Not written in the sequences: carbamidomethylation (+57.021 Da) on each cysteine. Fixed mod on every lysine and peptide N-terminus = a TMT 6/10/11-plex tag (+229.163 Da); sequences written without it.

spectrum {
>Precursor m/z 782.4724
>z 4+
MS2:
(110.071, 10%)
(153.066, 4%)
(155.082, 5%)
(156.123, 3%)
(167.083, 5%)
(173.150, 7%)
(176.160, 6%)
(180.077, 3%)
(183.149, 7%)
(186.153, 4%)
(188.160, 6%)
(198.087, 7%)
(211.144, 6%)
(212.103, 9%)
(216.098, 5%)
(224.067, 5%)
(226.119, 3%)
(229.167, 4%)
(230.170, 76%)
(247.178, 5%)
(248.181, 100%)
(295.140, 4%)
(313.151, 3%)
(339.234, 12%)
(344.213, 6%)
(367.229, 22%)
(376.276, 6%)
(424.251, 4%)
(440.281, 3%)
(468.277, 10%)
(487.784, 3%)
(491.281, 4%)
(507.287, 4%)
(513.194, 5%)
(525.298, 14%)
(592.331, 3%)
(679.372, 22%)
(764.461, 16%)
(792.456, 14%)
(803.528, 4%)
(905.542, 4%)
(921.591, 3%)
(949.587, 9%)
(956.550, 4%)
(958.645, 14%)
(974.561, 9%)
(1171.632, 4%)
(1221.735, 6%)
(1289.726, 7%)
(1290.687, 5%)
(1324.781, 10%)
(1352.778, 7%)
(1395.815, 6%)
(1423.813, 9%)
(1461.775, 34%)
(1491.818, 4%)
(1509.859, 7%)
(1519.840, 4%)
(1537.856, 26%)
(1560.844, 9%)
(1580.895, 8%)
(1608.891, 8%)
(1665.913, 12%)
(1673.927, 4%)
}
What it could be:
* NFTKPQDGDVIAPLITPQKK - 0.90
Formula: C132[13C]16H244N30[15N]4O38
Calculated monoisotopic mass: 3125.8624 Da
Intensity explained: 27%
Cleavages seen: 10 of 19
Measured neutral mass: 3125.860 Da
Order taken from the database: P5-D7, G8-D9, A12-T16, P17-K19
Fragment assignments: 376.28 y1; 958.65 y4; 344.21 b1; 491.28 b2; 592.33 b3; 949.59 b4; 1289.73 b7; 1461.78 b9; 1560.84 b10; 1673.93 b11; 921.59 a4; 230.17 whole tag

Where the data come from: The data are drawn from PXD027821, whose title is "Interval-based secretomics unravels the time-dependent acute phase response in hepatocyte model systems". The sample was sourced from Homo sapiens. Sample conditions: material: secretome (cell culture supernatant). The digesting enzyme was trypsin. Spectra were acquired on Q Exactive.